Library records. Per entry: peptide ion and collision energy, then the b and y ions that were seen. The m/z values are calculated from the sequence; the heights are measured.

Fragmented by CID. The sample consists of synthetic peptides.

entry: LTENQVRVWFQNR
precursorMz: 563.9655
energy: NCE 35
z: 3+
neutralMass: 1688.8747
m_z: [175.119, 209.114, 215.139, 282.648, 289.162, 344.182, 375.688, 417.220, 421.230, 425.222, 458.225, 470.764, 503.272, 552.807, 564.289, 586.283, 616.836, 637.338, 673.857, 685.352, 701.367, 738.379, 750.368, 758.389, 788.903, 841.453, 849.437, 940.521, 1126.600]
y: [2, 1, 8, 1, 2, 1, 1, 7, 4, 2, 5, 5, 18, 19, 1, 3, 3, 3, 15, 2, 2, 100, 6, 1, 18, 1, 4, 2, 1]
annotation: ["y1", "y3^2", "b2", "y4^2", "y2", "b3", "y5^2", "y3", "b7^2", "y6^2", "b4", "b8^2", "y7^2", "y8^2", "y4", "b5", "y9^2", "b10^2", "y10^2", "b6", "b11^2", "y11^2", "y5", "b12^2", "y12^2", "b7", "y6", "b8", "b9"]

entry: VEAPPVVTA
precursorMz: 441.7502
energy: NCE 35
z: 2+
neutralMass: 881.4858
m_z: [191.103, 229.118, 290.171, 300.155, 389.239, 397.208, 486.292, 494.261, 583.345, 593.329, 654.382, 692.398, 793.445]
y: [20, 4, 11, 3, 4, 100, 2, 2, 5, 26, 3, 43, 6]
annotation: ["y2", "b2", "y3", "b3", "y4", "b4", "y5", "b5", "y6", "b6", "y7", "b7", "b8"]

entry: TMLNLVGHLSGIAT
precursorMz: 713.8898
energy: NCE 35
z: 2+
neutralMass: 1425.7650
m_z: [233.095, 304.187, 346.180, 361.208, 378.206, 448.240, 460.222, 484.282, 490.273, 533.789, 541.304, 561.324, 562.300, 573.307, 597.846, 618.842, 654.361, 663.366, 672.375, 698.383, 729.396, 755.405, 854.473, 866.455, 967.557, 979.539, 1066.571, 1081.600, 1123.593, 1194.684, 1236.677, 1307.714]
y: [1, 1, 1, 1, 1, 1, 1, 1, 1, 2, 1, 2, 12, 3, 12, 100, 73, 3, 4, 3, 1, 6, 4, 2, 1, 5, 10, 2, 19, 6, 28, 1]
annotation: ["b2", "y3", "b3", "y4", "y8^2", "y5", "b4", "y10^2", "b9^2", "b10^2", "y11^2", "y6", "b11^2", "b5", "y12^2", "b12^2", "b13^2", "y13^2", "b6", "y7", "b7", "y8", "y9", "b8", "y10", "b9", "b10", "y11", "b11", "y12", "b12", "b13"]

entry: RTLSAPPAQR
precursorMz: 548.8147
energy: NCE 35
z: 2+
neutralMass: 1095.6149
m_z: [175.119, 258.156, 265.158, 284.664, 303.178, 313.685, 320.182, 362.211, 363.698, 371.240, 374.215, 397.730, 420.240, 458.272, 461.759, 471.267, 529.309, 568.320, 626.362, 639.357, 723.415, 726.389, 794.452, 839.473, 922.510, 940.521]
y: [27, 3, 1, 4, 3, 11, 1, 6, 1, 5, 1, 5, 1, 12, 4, 6, 100, 58, 17, 18, 3, 26, 47, 33, 74, 74]
annotation: ["y1", "b2", "b5^2", "y5^2", "y2", "b6^2", "y6^2", "b7^2", "y7^2", "b3", "y3", "b8^2", "y8^2", "b4", "b9^2", "y4", "b5", "y5", "b6", "y6", "b7", "y7", "b8", "y8", "b9", "y9"]

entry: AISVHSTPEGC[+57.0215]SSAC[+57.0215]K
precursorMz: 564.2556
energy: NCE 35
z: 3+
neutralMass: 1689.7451
m_z: [185.128, 189.594, 233.110, 272.160, 276.626, 298.164, 307.143, 348.687, 356.641, 371.229, 378.181, 385.152, 397.214, 449.673, 461.735, 465.213, 490.246, 498.200, 508.288, 548.724, 552.245, 570.261, 592.240, 595.320, 613.777, 657.293, 660.769, 692.812, 696.367, 710.303, 712.275, 753.819, 769.297, 772.827, 793.420, 810.361, 898.339, 922.463, 979.484, 995.392, 1096.440, 1139.515, 1183.472, 1226.547]
y: [4, 1, 1, 1, 1, 1, 2, 2, 4, 1, 4, 6, 1, 1, 8, 8, 7, 32, 1, 2, 32, 1, 1, 1, 4, 2, 3, 1, 20, 3, 6, 100, 14, 6, 1, 2, 2, 6, 3, 3, 1, 1, 1, 1]
annotation: ["b2", "y3^2", "y4^2", "b3", "y5^2", "b6^2", "y2", "b7^2", "y6^2", "b4", "y3", "y7^2", "b8^2", "y8^2", "b9^2", "y4", "b10^2", "y9^2", "b5", "y10^2", "y5", "b11^2", "y11^2", "b6", "b12^2", "b13^2", "y12^2", "b14^2", "b7", "y13^2", "y6", "y14^2", "y7", "b15^2", "b8", "y15^2", "y8", "b9", "b10", "y9", "y10", "b11", "y11", "b12"]

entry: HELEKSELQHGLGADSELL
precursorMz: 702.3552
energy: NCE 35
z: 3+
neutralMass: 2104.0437
m_z: [245.186, 255.121, 267.109, 319.169, 374.229, 380.193, 427.206, 461.261, 483.748, 506.259, 509.235, 547.777, 570.288, 576.288, 616.307, 637.330, 644.818, 647.325, 691.352, 704.346, 724.362, 729.870, 734.868, 765.389, 798.915, 817.430, 822.902, 853.405, 863.436, 874.452, 966.489, 984.500, 1011.511, 1094.548, 1139.569, 1231.607, 1252.653, 1288.628, 1381.696, 1401.712, 1596.823, 1725.865]
y: [36, 1, 20, 3, 5, 6, 9, 10, 12, 5, 19, 14, 8, 10, 63, 38, 39, 45, 7, 1, 7, 13, 3, 75, 10, 5, 100, 7, 8, 18, 13, 15, 11, 6, 3, 3, 2, 1, 1, 1, 1, 1]
annotation: ["y2", "b4^2", "b2", "b5^2", "y3", "b3", "b7^2", "y4", "b8^2", "y10^2", "b4", "b9^2", "y11^2", "y5", "b10^2", "b5", "b11^2", "y6", "y13^2", "y7", "b6", "b13^2", "y14^2", "b14^2", "y15^2", "y8", "b15^2", "b7", "y16^2", "y9", "b8", "y18^2", "y10", "b9", "y11", "b10", "y12", "b11", "y13", "b12", "y15", "y16"]

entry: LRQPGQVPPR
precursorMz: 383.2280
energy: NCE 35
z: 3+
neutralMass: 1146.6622
m_z: [175.119, 185.116, 234.650, 248.156, 270.192, 272.172, 276.666, 298.679, 327.190, 340.696, 369.224, 375.716, 390.230, 398.251, 438.756, 439.746, 468.293, 487.283, 495.304, 517.796, 552.325, 596.352, 653.373, 680.384, 779.452]
y: [2, 13, 7, 1, 3, 5, 10, 4, 1, 50, 100, 3, 30, 7, 5, 3, 29, 1, 1, 10, 4, 6, 1, 10, 4]
annotation: ["y1", "y3^2", "y4^2", "b4^2", "b2", "y2", "b5^2", "y5^2", "y6^2", "b6^2", "y3", "y7^2", "b7^2", "b3", "b8^2", "y8^2", "y4", "b9^2", "b4", "y9^2", "b5", "y5", "y6", "b6", "b7"]